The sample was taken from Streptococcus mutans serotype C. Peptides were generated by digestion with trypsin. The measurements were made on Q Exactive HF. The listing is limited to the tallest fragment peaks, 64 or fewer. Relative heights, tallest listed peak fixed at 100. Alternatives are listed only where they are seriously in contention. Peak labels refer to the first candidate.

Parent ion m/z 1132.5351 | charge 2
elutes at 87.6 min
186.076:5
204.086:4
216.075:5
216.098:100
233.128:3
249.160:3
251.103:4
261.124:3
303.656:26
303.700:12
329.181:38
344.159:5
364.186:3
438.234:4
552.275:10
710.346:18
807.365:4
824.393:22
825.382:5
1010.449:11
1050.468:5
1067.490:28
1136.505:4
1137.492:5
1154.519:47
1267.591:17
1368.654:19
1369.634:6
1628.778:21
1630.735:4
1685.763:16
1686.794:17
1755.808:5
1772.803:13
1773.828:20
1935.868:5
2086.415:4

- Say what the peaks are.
  438.234: y4
552.275: y5 +N
710.346: y7 +GT
824.393: y8 +N
1067.490: y10 +GW
1154.519: y11 +S
1267.591: y12 +L
1368.654: y13 +T
1628.778: y15 +PY
1772.803: y17 +SG
1935.868: y18 +Y
216.098: b2 +SQ
329.181: b3 +I
364.186: y3-NH3
807.365: y8-NH3
1050.468: y10-NH3
1136.505: y11-H2O
1137.492: y11-NH3
1755.808: y17-NH3
233.128: PY-CO internal
251.103: YS internal
261.124: PY internal

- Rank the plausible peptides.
  SQIYSGPYTLSGWNGTNGSFK (99%)

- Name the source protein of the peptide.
  Peptide ABC transporter substrate-binding protein (IGS65_006550, A0AAX1K1D8), residues 211 to 231.

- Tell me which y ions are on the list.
  y4, y5, y7, y8, y10, y11, y12, y13, y15, y17 and y18.

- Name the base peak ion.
  Ion b2 is the peak at m/z 216.098: the first 2 residues (SQ), charge 1+.